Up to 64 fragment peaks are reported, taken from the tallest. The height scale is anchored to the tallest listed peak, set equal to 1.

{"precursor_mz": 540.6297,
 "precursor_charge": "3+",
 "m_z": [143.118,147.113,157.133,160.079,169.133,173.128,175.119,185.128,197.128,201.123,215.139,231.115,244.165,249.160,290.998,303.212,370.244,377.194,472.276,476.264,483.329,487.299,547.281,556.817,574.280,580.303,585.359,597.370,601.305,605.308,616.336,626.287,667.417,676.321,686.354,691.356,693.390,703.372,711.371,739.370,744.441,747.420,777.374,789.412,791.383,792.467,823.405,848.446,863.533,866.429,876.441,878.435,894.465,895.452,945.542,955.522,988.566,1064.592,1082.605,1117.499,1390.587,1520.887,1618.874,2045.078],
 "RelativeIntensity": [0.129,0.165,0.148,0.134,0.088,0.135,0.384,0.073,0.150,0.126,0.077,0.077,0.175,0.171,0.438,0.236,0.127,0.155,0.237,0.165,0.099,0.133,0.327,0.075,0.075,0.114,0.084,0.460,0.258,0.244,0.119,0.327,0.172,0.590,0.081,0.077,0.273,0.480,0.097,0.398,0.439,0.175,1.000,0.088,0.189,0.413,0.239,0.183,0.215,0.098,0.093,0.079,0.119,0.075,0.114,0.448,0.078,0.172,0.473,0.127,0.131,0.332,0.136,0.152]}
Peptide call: K(me)GVAINFVTEEDKR
Assignment confidence: very likely, 90%
Other candidates: none found
Theoretical neutral mass: 1618.8679 Da
Error: -0.4 ppm
Protein: Eukaryotic initiation factor 4A-II (EIF4A2, Q14240)
Residues: 370-383
Species: Homo sapiens
Measured neutral mass: 1618.867 Da
Interpreted peaks: 175.12 = y(1), 303.21 = y(2), 547.28 = y(4), 676.32 = y(5), 777.37 = y(6), 876.44 = y(7), 370.24 = b(4), 483.33 = b(5), 597.37 = b(6), 744.44 = b(7)

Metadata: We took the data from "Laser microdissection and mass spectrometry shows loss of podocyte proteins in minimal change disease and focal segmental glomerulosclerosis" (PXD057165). Sample species: Homo sapiens. Recorded for this sample: material: kidney glomeruli (laser-microdissected, FFPE biopsy); clinical group: membranous nephropathy. The digestion used trypsin. Mass spectrometer: Q Exactive.